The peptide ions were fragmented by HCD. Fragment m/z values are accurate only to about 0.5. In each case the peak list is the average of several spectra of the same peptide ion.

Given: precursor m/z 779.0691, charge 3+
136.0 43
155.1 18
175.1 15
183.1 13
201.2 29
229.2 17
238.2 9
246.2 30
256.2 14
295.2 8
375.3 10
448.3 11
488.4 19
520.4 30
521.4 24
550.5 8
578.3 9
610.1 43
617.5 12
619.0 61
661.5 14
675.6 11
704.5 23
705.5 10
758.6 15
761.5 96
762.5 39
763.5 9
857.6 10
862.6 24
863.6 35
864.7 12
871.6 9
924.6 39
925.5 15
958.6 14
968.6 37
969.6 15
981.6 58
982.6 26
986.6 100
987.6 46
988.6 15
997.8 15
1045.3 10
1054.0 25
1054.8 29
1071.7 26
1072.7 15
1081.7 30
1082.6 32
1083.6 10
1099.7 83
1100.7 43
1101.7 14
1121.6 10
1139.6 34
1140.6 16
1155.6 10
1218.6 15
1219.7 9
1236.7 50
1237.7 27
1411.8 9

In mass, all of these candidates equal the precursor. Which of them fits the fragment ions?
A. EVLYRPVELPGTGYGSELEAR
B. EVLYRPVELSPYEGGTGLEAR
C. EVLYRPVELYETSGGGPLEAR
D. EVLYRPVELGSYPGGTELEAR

A.

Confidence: secure
Labelled peaks: 175.1 y1, 246.2 y2, 375.3 y3, 488.4 y4, 617.5 y5, 704.5 y6, 761.5 y7, 924.6 y8, 981.6 y9, 1082.6 y10, 1139.6 y11, 1236.7 y12, 619.0 y12^2, 675.6 y13^2, 997.8 y18^2, 229.2 b2, 661.5 b5, 758.6 b6, 857.6 b7, 986.6 b8, 1099.7 b9, 550.5 b9^2, 1411.8 b13, 1121.6 y11-H2O, 1218.6 y12-H2O, 968.6 b8-H2O, 201.2 a2, 958.6 a8, 1071.7 a9, 136.0 immonium Y, 705.5 y6 isotope, 762.5 y7 isotope, 925.5 y8 isotope, 982.6 y9 isotope, 987.6 b8 isotope, 1083.6 y10 isotope, 1100.7 b9 isotope, 1140.6 y11 isotope, 1219.7 y12-H2O isotope, 1237.7 y12 isotope